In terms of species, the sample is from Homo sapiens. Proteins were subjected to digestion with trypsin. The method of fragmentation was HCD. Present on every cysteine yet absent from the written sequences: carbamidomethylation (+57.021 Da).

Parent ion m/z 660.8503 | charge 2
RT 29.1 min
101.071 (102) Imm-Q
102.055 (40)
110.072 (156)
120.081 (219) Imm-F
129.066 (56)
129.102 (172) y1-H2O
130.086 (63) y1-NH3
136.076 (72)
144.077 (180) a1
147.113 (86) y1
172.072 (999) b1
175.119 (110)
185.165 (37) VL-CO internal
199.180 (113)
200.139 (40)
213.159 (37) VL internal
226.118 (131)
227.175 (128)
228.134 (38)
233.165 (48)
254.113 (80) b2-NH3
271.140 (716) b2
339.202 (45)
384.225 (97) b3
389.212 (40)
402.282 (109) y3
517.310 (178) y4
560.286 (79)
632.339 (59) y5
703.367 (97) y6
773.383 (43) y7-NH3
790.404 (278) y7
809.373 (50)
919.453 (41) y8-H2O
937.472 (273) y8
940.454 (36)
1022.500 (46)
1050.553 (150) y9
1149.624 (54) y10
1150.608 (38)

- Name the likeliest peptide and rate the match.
  (carb)-QVLFSADDRVK (0.99)

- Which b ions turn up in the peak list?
  b1, b2 and b3.

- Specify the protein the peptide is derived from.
  Fructose-bisphosphate aldolase C (ALDOC, P09972), residues 61 to 71.

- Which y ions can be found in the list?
  y1, y3, y4, y5, y6, y7, y8, y9 and y10.